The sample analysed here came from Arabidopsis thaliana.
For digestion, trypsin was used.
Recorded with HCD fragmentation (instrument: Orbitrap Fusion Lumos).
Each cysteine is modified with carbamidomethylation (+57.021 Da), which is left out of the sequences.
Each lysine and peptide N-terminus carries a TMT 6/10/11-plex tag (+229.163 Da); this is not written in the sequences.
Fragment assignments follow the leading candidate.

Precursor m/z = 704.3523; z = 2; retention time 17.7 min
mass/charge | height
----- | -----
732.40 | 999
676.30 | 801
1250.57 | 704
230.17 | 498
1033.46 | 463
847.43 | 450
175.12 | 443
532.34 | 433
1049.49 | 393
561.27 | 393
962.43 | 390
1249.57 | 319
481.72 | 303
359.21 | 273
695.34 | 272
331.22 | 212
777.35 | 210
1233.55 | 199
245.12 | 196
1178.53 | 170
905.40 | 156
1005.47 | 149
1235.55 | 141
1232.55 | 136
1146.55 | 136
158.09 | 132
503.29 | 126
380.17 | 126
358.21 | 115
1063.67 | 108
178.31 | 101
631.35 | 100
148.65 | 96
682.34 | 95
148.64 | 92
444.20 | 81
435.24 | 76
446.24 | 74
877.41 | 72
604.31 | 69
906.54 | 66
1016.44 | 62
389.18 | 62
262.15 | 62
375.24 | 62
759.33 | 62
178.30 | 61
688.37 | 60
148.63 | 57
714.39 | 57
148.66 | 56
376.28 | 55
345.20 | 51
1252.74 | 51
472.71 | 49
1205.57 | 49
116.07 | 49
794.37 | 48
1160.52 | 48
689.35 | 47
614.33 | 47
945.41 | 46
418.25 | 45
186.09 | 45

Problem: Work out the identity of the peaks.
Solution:
y1 +R: 175.12
y2 +S: 262.15
y3 +L: 375.24
y5 +GA: 503.29
y6 +Q: 631.35
y7 +T: 732.40
y8 +D: 847.43
y10 +SD: 1049.49
b1 +E: 359.21
b2 +S: 446.24
b3 +D: 561.27
b4 +D: 676.30
b5 +T: 777.35
b6 +Q: 905.40
b7 +G: 962.43
b8 +A: 1033.46
b9 +L: 1146.55
y1-NH3: 158.09
y2-NH3: 245.12
y3-NH3: 358.21
y6-NH3: 614.33
y7-H2O: 714.39
b5-H2O: 759.33
b8-NH3: 1016.44
a1: 331.22
a2: 418.25
a6: 877.41
a8: 1005.47
prec-H2O^2: 695.34
internal QG: 186.09
intact tag: 230.17

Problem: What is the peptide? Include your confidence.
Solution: ESDDTQGALSR (confidence 99%)

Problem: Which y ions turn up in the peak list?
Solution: y1, y2, y3, y5, y6, y7, y8 and y10.